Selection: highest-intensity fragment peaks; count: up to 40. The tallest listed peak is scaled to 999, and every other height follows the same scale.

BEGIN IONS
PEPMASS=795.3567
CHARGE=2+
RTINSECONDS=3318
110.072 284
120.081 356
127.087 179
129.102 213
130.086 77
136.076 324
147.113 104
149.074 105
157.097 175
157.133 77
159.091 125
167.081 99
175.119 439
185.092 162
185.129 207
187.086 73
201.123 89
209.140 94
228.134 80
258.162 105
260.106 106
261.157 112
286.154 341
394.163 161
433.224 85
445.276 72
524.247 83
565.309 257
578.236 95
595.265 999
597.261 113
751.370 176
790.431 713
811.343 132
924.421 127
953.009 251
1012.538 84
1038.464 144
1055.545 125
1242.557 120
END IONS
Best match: PSYGFNLTDPYC(cam)R (high)
Mods: carbamidomethylation on C12
Molecular formula: C71H100N18O22S
Calculated monoisotopic mass: 1588.6980 Da
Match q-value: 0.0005
Observed mass: 1588.699 Da
Labelled peaks:
mz,ion
175.12,y1
595.27,y4
811.34,y6
924.42,y7
1038.46,y8
1242.56,y10
185.09,b2
578.24,y4-17
167.08,b2-18
157.10,a2
228.13,NL internal
120.08,imm F
136.08,imm Y

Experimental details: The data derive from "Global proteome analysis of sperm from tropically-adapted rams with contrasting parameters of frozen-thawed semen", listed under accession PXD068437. Derived from Ovis aries. Sample conditions: strain: hair sheep. Digestion enzyme: trypsin. Mass spectrometer: Q Exactive Plus.